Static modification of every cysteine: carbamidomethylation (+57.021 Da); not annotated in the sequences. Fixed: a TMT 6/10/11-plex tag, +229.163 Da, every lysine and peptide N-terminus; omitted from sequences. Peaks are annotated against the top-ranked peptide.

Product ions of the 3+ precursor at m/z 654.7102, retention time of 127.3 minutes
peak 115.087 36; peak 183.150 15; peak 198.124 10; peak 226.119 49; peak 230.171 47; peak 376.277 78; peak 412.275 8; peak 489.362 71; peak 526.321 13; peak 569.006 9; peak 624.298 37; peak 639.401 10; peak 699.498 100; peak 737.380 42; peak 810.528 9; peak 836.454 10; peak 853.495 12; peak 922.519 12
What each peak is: y1 +K = 376.277, y2 +L = 489.362, y4 +PL = 699.498, b3 +S(ph)LN = 624.298, b4 +L = 737.380, b5 +V = 836.454, y5-NH3 = 810.528, b2-H3PO4 = 412.275, b3-H3PO4 = 526.321, b4-H3PO4 = 639.401, b6-H3PO4 = 853.495, PQ-CO internal = 198.124, PQ internal = 226.119, tag ion = 230.171
Candidates, best first:
1. S(ph)LNLVDSPQPLLK, 0.99
Mods: phosphorylation on S1 | Molecular formula: C80[13C]8H151N18[15N]2O27P | Backbone bonds with an ion: 6 of 12 | Species: Mus musculus | Neutral mass: 1961.109 Da | Residues the ladder does not order: S1-N3, D6-Q9, P10-L11

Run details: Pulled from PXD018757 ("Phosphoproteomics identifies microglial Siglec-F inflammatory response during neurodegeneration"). The sample analysed here came from Mus musculus. Experimental condition: method: TMT labelled, phosphopeptide enrichment, LC-MS/MS. Cleaved with trypsin. Fragmented by HCD.